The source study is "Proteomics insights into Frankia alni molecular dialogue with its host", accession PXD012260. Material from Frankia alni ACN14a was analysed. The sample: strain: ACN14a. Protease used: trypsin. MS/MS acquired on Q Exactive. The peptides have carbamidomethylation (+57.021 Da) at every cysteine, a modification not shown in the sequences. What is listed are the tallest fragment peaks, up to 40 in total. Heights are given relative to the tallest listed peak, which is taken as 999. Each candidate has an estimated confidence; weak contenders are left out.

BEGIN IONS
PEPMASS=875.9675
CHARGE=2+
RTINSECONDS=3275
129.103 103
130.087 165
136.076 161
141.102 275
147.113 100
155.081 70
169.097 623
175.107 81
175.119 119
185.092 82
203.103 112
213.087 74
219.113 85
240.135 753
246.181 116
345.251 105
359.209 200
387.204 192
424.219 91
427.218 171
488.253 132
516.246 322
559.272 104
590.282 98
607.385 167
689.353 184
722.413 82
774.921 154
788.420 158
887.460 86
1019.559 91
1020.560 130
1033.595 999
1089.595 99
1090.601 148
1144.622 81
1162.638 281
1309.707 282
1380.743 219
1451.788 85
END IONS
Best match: TTPAAFEPTLDYVVVK
Reliability: 99%
Modified residues: none; Theoretical neutral mass: 1749.9189 Da; Precursor mass error: +0.9 ppm; Protein: Carbamoyl phosphate synthase large chain (carB, Q0RF81); Taxon: Frankia alni
Ion assignments:
1033.595: y9
240.135: int(PAA)
169.097: int(PA)
516.246: int(PAAFE)
1309.707: y11
1162.638: y10
141.102: int(PA-CO)
1380.743: y12
387.204: int(PAAF)
689.353: int(PTLDYV)
427.218: int(PTLD)
607.385: y5
130.087: y1-NH3
136.076: Y immonium
774.921: y14++
246.181: y2
203.103: b2
345.251: y3
129.103: y1-H2O
147.113: y1
590.282: int(PTLDY)
424.219: b5-H2O
1451.788: y13
219.113: int(AF)
185.092: b2-H2O
722.413: y6
1144.622: y10-H2O
175.107: a2